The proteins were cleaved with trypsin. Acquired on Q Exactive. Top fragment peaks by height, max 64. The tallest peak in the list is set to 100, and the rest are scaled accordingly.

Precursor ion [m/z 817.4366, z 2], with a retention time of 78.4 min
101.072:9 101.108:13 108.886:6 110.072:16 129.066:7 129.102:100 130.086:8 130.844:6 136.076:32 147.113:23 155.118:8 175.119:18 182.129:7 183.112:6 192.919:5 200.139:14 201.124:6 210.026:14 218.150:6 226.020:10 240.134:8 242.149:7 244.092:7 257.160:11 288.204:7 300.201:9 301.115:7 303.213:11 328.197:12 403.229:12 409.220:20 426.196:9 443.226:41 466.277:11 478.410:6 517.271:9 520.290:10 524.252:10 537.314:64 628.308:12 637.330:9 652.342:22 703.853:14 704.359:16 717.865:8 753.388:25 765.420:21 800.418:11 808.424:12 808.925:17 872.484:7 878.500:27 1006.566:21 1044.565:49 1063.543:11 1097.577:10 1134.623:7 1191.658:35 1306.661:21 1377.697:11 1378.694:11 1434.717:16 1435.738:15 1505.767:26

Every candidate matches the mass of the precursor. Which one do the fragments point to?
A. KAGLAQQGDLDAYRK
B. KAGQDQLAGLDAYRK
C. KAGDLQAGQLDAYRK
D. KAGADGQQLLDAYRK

Answer: D
Tally of matched b and y ions: 14 for A, 17 for B, 14 for C and 22 for D.

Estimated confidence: very strong, 99%
Identified fragments: 101.072 (immonium Q) | 101.108 (a1) | 129.066 (internal AG) | 129.102 (y1-H2O) | 130.086 (y1-NH3) | 136.076 (immonium Y) | 147.113 (y1) | 182.129 (b2-H2O) | 183.112 (b2-NH3) | 200.139 (b2) | 240.134 (b3-NH3) | 242.149 (internal QL) | 244.092 (internal GAD) | 257.160 (b3) | 300.201 (a4) | 301.115 (internal DGQ) | 303.213 (y2) | 328.197 (b4) | 426.196 (b5-NH3) | 443.226 (b5) | 466.277 (y3) | 520.290 (y4-NH3) | 537.314 (y4) | 628.308 (b7) | 652.342 (y5) | 717.865 (y13 2+) | 753.388 (y14 2+) | 765.420 (y6) | 808.424 (prec-H2O 2+) | 808.925 (prec-NH3 2+) | 878.500 (y7) | 1006.566 (y8) | 1097.577 (b11) | 1134.623 (y9) | 1191.658 (y10) | 1306.661 (y11) | 1377.697 (y12) | 1378.694 (y12 isotope) | 1434.717 (y13) | 1505.767 (y14)